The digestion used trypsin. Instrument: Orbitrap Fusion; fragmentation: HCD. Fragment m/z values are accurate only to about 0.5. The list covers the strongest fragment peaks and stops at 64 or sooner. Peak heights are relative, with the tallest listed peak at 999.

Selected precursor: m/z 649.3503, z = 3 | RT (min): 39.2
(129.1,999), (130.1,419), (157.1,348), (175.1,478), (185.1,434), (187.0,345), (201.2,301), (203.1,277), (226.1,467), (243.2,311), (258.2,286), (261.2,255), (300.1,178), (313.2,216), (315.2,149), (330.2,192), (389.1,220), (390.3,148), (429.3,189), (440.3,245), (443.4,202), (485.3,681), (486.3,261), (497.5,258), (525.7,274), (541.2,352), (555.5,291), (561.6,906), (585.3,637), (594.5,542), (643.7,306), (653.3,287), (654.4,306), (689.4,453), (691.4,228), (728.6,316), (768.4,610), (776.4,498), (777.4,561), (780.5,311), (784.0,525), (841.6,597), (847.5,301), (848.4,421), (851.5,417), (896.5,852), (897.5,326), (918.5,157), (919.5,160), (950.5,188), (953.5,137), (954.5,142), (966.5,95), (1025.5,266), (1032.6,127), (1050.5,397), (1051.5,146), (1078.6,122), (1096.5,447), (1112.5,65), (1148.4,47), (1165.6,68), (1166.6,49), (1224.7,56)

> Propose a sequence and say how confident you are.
{"GVRVELNKPSDSVGKDVF": "99%"}

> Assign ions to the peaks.
m/z 953.5: y9
m/z 1050.5: y10
m/z 525.7: y10++
m/z 157.1: b2
m/z 313.2: b3
m/z 654.4: b6
m/z 768.4: b7
m/z 896.5: b8
m/z 497.5: b9++
m/z 691.4: b13++
m/z 784.0: b15++
m/z 841.6: b16++
m/z 561.6: b16+++
m/z 594.5: b17+++
m/z 129.1: a2
m/z 541.2: b5 or b10++
m/z 643.7: p-H2O+++
m/z 897.5: b8 isotope
m/z 1051.5: y10 isotope

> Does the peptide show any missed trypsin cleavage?
The count is 2, after R3 and K15.

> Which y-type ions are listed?
y9 and y10.